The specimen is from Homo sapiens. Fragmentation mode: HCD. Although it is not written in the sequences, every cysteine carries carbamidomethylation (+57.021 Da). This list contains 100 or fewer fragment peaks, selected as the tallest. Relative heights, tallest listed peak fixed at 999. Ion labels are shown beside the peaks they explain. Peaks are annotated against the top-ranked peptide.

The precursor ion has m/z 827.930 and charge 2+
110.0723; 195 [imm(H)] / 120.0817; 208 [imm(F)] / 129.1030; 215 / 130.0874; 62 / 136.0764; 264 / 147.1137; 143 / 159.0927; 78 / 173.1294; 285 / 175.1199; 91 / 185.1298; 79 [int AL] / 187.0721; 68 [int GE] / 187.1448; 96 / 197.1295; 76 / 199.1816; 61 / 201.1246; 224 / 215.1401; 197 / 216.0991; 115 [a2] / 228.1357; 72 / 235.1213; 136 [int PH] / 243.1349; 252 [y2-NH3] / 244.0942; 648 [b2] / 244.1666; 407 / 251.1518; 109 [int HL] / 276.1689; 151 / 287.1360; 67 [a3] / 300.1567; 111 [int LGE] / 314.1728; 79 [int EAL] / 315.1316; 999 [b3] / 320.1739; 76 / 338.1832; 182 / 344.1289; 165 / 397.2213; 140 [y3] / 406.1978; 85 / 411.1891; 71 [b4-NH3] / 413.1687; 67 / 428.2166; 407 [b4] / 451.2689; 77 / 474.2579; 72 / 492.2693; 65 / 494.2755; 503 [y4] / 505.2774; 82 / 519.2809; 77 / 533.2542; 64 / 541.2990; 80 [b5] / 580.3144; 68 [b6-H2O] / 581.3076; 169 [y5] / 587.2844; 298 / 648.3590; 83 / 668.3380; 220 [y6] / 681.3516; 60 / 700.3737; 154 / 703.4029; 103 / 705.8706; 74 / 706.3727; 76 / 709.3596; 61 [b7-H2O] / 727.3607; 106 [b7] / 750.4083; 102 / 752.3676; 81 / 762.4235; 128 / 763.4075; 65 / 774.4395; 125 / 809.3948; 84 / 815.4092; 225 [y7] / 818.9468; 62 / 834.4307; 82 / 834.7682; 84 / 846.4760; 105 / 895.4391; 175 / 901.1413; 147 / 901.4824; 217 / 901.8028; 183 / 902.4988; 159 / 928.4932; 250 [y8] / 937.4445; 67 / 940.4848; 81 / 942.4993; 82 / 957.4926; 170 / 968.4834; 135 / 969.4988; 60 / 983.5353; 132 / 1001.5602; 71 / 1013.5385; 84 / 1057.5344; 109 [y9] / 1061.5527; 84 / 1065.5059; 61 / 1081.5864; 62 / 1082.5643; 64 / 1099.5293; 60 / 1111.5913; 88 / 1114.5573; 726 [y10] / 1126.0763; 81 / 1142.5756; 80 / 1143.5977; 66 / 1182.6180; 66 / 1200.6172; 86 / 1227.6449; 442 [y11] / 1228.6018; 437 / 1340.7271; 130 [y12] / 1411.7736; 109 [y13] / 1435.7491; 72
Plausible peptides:
1. NEALLGELFSSPHLQ (prob. 0.99)
Modifications: none; Chemical formula: C74H115N19O24; Calculated mass: 1653.8362 Da; Explained intensity: 45%; Backbone bonds with an ion: 11 of 14; Observed mass: 1653.845 Da; Order taken from the database: N1-E2, H13-Q15